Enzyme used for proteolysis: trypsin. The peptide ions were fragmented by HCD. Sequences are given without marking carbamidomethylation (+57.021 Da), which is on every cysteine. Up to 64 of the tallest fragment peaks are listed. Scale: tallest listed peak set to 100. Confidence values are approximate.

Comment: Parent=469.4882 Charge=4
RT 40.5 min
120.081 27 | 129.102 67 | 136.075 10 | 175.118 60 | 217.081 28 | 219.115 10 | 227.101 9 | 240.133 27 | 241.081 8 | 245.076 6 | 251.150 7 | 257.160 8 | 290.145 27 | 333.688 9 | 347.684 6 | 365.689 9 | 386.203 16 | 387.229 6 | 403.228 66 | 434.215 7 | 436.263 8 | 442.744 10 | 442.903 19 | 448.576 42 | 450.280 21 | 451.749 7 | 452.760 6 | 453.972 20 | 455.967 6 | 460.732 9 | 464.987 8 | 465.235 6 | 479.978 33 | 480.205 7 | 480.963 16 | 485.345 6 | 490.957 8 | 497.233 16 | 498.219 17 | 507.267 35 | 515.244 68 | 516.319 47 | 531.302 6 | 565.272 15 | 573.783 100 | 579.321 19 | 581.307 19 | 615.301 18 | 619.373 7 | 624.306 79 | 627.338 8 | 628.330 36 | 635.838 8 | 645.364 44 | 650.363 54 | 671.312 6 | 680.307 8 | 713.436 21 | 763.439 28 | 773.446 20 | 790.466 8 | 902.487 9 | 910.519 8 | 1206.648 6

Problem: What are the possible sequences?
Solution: {"KQEELTDEEKEIIN[Deamidated]R": "99%"}

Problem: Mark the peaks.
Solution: 120.081 is b2-18^2; 175.118 is y1; 217.081 is TD internal; 240.133 is b2-17; 245.076 is DE internal; 257.160 is b2; 290.145 is y2; 386.203 is b3; 387.229 is y6^2; 403.228 is y3; 442.744 is y7-18^2; 451.749 is y7^2; 464.987 is precursor-18^4; 465.235 is precursor-17^4; 497.233 is b4-18; 498.219 is b4-17; 507.267 is y8-18^2; 515.244 is b4; 516.319 is y4; 565.272 is y9-17^2; 573.783 is y9^2; 615.301 is y10-18^2; 624.306 is y10^2; 627.338 is y5-18; 628.330 is b5; 671.312 is b11-18^2; 680.307 is b11^2; 773.446 is y6; 902.487 is y7

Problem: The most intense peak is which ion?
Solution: The ion y9^2 accounts for m/z 573.783: the last 9 residues (DEEKEIINR), charge 2+.

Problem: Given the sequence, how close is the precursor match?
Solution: We calculate m/z 469.4890, so the error is -1.7 ppm.